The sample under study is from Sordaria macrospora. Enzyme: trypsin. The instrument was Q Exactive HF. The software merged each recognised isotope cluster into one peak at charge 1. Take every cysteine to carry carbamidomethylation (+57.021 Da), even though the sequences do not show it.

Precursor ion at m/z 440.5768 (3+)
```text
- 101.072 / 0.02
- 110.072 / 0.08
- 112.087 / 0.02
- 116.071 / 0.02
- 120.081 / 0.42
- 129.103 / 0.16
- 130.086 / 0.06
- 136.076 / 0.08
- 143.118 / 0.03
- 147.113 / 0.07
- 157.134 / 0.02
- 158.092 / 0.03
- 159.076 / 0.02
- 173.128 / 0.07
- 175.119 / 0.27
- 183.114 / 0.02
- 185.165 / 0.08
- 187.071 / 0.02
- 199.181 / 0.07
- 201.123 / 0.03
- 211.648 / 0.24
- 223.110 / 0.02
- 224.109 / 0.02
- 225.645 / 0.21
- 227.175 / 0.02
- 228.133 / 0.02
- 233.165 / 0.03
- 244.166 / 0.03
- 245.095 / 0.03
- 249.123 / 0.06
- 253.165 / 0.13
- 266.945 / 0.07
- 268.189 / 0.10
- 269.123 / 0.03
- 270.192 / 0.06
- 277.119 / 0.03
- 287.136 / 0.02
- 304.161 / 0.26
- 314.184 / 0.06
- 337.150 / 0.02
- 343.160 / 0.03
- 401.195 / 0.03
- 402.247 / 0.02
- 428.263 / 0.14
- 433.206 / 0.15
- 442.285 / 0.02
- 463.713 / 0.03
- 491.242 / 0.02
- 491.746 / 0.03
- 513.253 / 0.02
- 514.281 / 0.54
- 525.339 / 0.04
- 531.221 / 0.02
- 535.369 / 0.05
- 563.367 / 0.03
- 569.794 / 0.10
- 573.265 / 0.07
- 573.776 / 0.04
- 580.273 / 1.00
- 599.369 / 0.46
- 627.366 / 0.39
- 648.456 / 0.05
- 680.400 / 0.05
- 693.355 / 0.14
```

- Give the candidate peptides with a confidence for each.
  LRPM[Oxidation]LIFEER
Certainty: 99%

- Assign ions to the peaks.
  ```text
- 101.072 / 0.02 unassigned
- 110.072 / 0.08 unassigned
- 112.087 / 0.02 Imm-R-NH3
- 116.071 / 0.02 unassigned
- 120.081 / 0.42 Imm-F
- 129.103 / 0.16 unassigned
- 130.086 / 0.06 unassigned
- 136.076 / 0.08 unassigned
- 143.118 / 0.03 unassigned
- 147.113 / 0.07 unassigned
- 157.134 / 0.02 unassigned
- 158.092 / 0.03 y1-NH3
- 159.076 / 0.02 unassigned
- 173.128 / 0.07 unassigned
- 175.119 / 0.27 y1
- 183.114 / 0.02 unassigned
- 185.165 / 0.08 unassigned
- 187.071 / 0.02 unassigned
- 199.181 / 0.07 internal-LI-CO
- 201.123 / 0.03 unassigned
- 211.648 / 0.24 unassigned
- 223.110 / 0.02 unassigned
- 224.109 / 0.02 unassigned
- 225.645 / 0.21 unassigned
- 227.175 / 0.02 internal-LI
- 228.133 / 0.02 unassigned
- 233.165 / 0.03 unassigned
- 244.166 / 0.03 unassigned
- 245.095 / 0.03 internal-PM[Oxidation]
- 249.123 / 0.06 internal-FE-CO
- 253.165 / 0.13 b2-NH3
- 266.945 / 0.07 unassigned
- 268.189 / 0.10 unassigned
- 269.123 / 0.03 unassigned
- 270.192 / 0.06 b2
- 277.119 / 0.03 internal-FE
- 287.136 / 0.02 y2-NH3
- 304.161 / 0.26 y2
- 314.184 / 0.06 b5++
- 337.150 / 0.02 unassigned
- 343.160 / 0.03 unassigned
- 401.195 / 0.03 internal-RPM[Oxidation]
- 402.247 / 0.02 unassigned
- 428.263 / 0.14 unassigned
- 433.206 / 0.15 y3
- 442.285 / 0.02 unassigned
- 463.713 / 0.03 unassigned
- 491.242 / 0.02 unassigned
- 491.746 / 0.03 unassigned
- 513.253 / 0.02 unassigned
- 514.281 / 0.54 b4
- 525.339 / 0.04 unassigned
- 531.221 / 0.02 unassigned
- 535.369 / 0.05 unassigned
- 563.367 / 0.03 b5-CH4SO
- 569.794 / 0.10 unassigned
- 573.265 / 0.07 unassigned
- 573.776 / 0.04 unassigned
- 580.273 / 1.00 y4
- 599.369 / 0.46 a5
- 627.366 / 0.39 b5
- 648.456 / 0.05 unassigned
- 680.400 / 0.05 unassigned
- 693.355 / 0.14 y5
```

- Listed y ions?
  y1, y2, y3, y4 and y5.